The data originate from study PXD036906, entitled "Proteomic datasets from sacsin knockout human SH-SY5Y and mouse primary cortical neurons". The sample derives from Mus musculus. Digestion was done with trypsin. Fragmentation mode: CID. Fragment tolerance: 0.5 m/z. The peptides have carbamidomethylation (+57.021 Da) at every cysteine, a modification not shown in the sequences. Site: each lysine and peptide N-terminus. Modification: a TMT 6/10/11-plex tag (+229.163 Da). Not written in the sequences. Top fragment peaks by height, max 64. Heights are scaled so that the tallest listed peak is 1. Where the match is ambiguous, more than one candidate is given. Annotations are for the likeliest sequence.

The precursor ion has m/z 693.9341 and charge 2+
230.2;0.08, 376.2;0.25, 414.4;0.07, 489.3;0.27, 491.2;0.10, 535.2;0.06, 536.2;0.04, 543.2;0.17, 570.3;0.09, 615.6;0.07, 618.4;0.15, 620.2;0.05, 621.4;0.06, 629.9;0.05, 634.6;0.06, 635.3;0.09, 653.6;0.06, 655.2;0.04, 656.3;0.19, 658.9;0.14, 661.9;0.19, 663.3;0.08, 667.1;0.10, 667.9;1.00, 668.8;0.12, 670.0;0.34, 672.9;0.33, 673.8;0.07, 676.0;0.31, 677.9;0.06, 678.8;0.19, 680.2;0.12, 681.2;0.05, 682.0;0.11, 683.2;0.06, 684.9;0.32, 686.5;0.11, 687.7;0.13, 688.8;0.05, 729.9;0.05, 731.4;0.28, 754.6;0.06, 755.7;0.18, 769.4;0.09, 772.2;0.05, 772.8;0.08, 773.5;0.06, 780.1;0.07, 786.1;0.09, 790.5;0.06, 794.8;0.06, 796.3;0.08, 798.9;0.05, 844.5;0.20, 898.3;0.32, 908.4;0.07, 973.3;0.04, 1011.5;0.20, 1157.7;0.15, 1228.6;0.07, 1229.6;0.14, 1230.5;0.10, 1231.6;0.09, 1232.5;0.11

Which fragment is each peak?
{"b6": 898.3, "prec-H2O++": 684.9, "y4": 731.4, "y2": 489.3, "y1": 376.2, "y5": 844.5, "b7": 1011.5, "b4": 656.3, "b3": 543.2, "y3": 618.4, "b5": 769.4}

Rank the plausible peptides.
PSEILEIK (0.99)